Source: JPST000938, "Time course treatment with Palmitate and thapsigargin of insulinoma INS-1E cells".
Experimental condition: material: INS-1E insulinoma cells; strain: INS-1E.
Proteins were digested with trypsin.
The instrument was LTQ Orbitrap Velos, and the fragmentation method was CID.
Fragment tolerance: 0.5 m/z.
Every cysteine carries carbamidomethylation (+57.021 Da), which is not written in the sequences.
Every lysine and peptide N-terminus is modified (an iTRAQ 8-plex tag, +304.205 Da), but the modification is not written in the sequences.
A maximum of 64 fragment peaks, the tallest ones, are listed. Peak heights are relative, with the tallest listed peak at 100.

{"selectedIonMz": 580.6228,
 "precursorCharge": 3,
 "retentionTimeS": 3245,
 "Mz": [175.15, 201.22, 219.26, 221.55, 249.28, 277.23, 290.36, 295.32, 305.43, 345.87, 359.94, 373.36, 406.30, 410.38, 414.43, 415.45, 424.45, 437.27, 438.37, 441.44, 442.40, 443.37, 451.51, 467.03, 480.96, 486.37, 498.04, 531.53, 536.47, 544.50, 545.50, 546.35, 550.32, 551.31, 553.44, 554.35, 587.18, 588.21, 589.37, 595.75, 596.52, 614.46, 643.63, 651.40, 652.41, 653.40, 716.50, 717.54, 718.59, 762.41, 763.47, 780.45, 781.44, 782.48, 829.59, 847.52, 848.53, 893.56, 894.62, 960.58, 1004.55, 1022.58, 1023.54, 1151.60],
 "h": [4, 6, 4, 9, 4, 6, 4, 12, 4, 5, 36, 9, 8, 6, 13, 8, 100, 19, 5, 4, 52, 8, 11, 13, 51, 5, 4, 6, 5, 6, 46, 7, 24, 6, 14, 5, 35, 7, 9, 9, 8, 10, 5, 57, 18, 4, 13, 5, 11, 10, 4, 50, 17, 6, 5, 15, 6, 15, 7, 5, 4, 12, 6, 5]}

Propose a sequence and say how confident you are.
HFEELETIM[Oxidation]DR
How sure: confident

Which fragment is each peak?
{"y1": 175.15, "y3²⁺": 219.26, "y2": 290.36, "b2²⁺": 295.32, "b3²⁺": 359.94, "a1": 414.43, "b4²⁺": 424.45, "y3": 437.27, "b1": 442.40, "b1+i": 443.37, "b5²⁺": 480.96, "b6-H2O²⁺": 536.47, "b6²⁺": 545.50, "y4": 550.32, "y4+i": 551.31, "b2": 589.37, "b7²⁺": 595.75, "y5": 651.40, "b3": 718.59, "y6-H2O": 762.41, "y6-H2O+i": 763.47, "y6": 780.45, "y6+i": 781.44, "b4-H2O": 829.59, "b4": 847.52, "b4+i": 848.53, "y7": 893.56, "y7+i": 894.62, "b5": 960.58, "y8-H2O": 1004.55, "y8": 1022.58, "y8+i": 1023.54, "y9": 1151.60}

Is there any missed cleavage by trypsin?
No missed cleavages.